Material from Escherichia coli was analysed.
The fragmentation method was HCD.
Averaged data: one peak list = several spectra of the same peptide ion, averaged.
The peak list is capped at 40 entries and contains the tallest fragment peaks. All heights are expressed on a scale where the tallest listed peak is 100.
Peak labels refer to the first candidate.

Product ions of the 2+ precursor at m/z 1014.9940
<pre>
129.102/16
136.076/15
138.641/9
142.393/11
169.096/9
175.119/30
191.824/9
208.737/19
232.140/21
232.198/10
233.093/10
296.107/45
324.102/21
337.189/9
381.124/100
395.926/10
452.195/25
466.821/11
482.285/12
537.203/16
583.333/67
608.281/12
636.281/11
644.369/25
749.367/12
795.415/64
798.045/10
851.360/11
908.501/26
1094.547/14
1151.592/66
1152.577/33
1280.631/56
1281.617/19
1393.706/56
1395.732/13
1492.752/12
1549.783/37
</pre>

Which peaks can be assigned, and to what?
175.12 is y1, 232.14 is y2, 482.29 is y4, 583.33 is y5, 795.42 is y7, 908.50 is y8, 1094.55 is y10, 1151.59 is y11, 1280.63 is y12, 1393.71 is y13, 1492.75 is y14, 1549.78 is y15, 324.10 is b2, 381.12 is b3, 537.20 is b5, 636.28 is b6, 749.37 is b7, 296.11 is a2, 608.28 is a6, 136.08 is imm. Y, 1152.58 is y11 iso1, 1281.62 is y12 iso1

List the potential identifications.
C(+57.02)YGVGVLEGGELPDTHLGR
Reliability: 0.99

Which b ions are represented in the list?
b2, b3, b5, b6 and b7.